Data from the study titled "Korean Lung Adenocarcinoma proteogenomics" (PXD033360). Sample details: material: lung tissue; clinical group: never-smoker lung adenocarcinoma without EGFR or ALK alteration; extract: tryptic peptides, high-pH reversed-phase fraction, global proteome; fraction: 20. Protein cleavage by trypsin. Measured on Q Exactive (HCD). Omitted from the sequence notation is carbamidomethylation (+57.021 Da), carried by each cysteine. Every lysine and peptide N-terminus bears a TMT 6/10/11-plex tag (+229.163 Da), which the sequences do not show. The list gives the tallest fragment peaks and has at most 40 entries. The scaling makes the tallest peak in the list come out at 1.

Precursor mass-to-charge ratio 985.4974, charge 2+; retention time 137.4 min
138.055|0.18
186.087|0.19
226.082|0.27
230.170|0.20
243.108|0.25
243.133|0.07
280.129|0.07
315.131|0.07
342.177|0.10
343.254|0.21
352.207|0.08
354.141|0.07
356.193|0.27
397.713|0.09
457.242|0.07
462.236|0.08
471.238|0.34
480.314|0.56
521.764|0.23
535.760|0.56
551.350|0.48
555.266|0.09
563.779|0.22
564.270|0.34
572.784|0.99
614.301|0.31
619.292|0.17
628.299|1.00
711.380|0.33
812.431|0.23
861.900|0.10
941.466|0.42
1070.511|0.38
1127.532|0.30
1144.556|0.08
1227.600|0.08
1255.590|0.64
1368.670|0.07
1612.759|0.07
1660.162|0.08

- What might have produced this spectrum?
  LHACTEEGQLENQVI
How sure: 0.99

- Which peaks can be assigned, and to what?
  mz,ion
186.09,internal GQ
230.17,tag ion
243.11,internal NQ
243.13,internal LE
315.13,internal EGQ
342.18,internal NQV
343.25,b1+
480.31,b2+
535.76,b7++
551.35,b3+
555.27,b8-H2O++
564.27,b8++
619.29,b9-H2O++
628.30,b9++
711.38,b4+
812.43,b5+
861.90,b13-NH3++
941.47,b6+
1070.51,b7+
1127.53,b8+
1227.60,a9+
1255.59,b9+
1368.67,b10+